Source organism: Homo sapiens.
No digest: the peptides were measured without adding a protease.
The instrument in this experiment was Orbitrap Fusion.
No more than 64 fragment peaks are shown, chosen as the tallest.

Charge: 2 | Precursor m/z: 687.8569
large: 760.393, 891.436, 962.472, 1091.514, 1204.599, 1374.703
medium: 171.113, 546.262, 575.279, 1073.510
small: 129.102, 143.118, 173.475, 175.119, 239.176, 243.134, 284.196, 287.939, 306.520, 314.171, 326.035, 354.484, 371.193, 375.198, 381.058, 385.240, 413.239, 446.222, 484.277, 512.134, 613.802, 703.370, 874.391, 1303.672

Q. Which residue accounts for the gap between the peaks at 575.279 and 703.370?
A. The gap is 128.091, which matches lysine (K), residue mass 128.095.

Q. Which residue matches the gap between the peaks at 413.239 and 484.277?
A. The gap amounts to 71.038; the matching residue is alanine (A) at residue mass 71.037.

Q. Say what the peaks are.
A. 175.119 is y1 +R, 375.198 is y3 +AE, 575.279 is y5 +AE, 703.370 is y6 +K, 760.393 is y7 +G, 891.436 is y8 +M, 446.222 is y8²⁺, 962.472 is y9 +A, 1091.514 is y10 +E, 546.262 is y10²⁺, 1204.599 is y11 +I, 1303.672 is y12 +V, 171.113 is b2 +AV, 284.196 is b3 +I, 413.239 is b4 +E, 484.277 is b5 +A, 1073.510 is y10-H2O, 143.118 is a2, 1374.703 is prec, 243.134 is int(IE), 314.171 is int(IEA)

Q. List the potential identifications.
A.
- AVIEAMGKAEAER - 99%